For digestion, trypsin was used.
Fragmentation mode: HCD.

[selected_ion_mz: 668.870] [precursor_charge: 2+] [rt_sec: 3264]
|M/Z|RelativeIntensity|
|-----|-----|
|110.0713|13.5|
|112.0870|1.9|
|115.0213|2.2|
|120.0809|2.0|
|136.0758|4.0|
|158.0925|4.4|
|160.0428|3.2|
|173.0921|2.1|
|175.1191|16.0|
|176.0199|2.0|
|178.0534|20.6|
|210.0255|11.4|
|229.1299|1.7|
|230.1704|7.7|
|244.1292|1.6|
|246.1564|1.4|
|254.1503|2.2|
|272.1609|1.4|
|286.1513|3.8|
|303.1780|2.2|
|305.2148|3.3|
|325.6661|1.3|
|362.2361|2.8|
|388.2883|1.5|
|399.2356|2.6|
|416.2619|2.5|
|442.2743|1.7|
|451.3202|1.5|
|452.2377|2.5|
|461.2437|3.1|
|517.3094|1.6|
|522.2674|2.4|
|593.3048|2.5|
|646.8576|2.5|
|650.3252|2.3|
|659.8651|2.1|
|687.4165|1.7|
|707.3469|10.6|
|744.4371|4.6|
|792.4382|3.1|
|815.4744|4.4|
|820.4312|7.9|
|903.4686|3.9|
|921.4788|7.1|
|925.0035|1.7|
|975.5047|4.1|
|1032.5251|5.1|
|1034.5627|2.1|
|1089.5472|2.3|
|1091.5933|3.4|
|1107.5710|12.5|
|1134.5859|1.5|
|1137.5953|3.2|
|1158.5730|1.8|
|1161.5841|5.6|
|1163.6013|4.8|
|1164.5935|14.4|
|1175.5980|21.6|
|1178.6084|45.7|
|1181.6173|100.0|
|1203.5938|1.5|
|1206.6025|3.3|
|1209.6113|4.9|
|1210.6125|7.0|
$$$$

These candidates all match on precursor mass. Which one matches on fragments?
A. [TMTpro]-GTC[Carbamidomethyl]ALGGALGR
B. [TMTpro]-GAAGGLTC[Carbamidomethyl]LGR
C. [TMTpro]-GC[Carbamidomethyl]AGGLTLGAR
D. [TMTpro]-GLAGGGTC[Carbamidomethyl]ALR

Best fit: C

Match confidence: almost certain, 99%
Annotated peaks: y1 (175.1191), y2 (246.1564), y3 (303.1780), y4 (416.2619), y5 (517.3094), y7 (687.4165), y8 (744.4371), y9 (815.4744), y10 (975.5047), b1 (362.2361), b2 (522.2674), b3 (593.3048), b4 (650.3252), b5 (707.3469), b6 (820.4312), b7 (921.4788), b8 (1034.5627), b9 (1091.5933), y1-NH3 (158.0925), y2-NH3 (229.1299), y3-NH3 (286.1513), y4-NH3 (399.2356), b7-H2O (903.4686), a6 (792.4382), prec-H2O++ (659.8651), internal GLT-H2O (254.1503), internal GLT (272.1609), imm(R-NH3) (112.0870), intact tag (305.2148)